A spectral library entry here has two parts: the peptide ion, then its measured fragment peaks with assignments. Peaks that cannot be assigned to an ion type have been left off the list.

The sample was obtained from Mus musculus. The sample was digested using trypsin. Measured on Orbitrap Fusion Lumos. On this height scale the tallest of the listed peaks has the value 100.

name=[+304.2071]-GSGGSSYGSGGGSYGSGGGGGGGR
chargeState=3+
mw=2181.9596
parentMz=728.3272
136.0754/100 = Imm-Y
158.0919/13 = y1-NH3
175.1186/47 = y1
305.2143/48 = tag ion
362.2351/14 = b1
506.2888/16 = b3
517.2479/15 = y7
563.3108/24 = b4
574.2700/34 = y8
622.3483/10 = a5
632.3328/16 = b5-H2O
650.3447/24 = b5
661.3019/17 = y9
718.3231/85 = y10
719.3655/38 = b6-H2O
737.3753/71 = b6
872.4431/13 = a7
881.3872/21 = y11
900.4404/9 = b7
968.4228/17 = y12
1025.4393/10 = y13
1082.4604/18 = y14
1139.4843/12 = y15
1226.5123/10 = y16
1283.5371/9 = y17
How sure: 0.99